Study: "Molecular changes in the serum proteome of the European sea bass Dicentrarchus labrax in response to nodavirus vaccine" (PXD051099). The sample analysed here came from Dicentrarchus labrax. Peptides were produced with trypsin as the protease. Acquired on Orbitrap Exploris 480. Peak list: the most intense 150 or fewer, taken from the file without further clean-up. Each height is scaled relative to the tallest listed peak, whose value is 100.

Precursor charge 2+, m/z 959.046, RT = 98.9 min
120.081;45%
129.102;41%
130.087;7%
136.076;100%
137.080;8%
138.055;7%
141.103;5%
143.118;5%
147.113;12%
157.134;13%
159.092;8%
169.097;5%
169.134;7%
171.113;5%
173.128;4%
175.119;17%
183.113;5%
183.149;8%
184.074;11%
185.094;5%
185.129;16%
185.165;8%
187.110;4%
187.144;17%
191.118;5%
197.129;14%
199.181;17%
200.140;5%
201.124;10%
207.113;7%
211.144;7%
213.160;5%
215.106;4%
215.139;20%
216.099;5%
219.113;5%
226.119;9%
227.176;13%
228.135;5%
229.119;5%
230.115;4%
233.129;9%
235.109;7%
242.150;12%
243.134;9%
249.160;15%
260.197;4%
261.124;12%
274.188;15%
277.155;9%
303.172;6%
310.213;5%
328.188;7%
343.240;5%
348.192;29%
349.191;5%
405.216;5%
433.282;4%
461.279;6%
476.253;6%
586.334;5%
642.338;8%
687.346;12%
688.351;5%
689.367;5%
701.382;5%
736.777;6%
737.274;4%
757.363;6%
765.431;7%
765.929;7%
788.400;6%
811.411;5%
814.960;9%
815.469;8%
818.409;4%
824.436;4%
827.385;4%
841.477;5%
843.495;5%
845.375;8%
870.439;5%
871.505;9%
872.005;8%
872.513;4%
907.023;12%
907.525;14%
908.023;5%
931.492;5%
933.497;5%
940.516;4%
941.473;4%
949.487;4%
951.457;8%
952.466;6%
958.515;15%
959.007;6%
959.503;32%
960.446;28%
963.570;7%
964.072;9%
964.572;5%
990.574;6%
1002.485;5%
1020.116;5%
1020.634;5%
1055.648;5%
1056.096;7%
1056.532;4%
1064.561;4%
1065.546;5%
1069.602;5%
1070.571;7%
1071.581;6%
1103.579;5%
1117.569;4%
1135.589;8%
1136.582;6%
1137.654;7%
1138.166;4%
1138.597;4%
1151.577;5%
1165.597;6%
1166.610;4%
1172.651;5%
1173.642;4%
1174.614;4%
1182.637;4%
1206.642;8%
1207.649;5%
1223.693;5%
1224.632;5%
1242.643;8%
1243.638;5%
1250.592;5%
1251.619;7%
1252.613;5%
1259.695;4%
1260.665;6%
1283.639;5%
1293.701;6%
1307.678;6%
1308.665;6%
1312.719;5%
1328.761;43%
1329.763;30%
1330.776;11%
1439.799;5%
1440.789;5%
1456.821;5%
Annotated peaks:
147.113,y1 +K
260.197,y2 +L
843.495,y7
1328.761,y11
1456.821,y12 +Q
185.129,b2 +LA
348.192,b3 +Y
461.279,b4 +L
129.102,y1-18
130.087,y1-17
1439.799,y12-17
157.134,a2
433.282,a4
405.216,internal-YLQ
476.253,internal-AYLQ
120.081,immonium F
136.076,immonium Y
137.080,immonium Y 13C
1329.763,y11 13C
1330.776,y11 13C2
First choice: LAYLQPQLFQNLVELK - strong
Modified residues: none
Elemental formula: C91H145N21O24
Theoretical neutral mass: 1916.0771 Da
Share of listed intensity explained: 30%
Backbone bonds with an ion: 7 of 15
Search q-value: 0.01
Protein: Insulin-like growth factor binding protein, acid labile subunit (A0A8C4ISS9)
Protein's organism: Dicentrarchus labrax
Precursor neutral mass: 1916.077 Da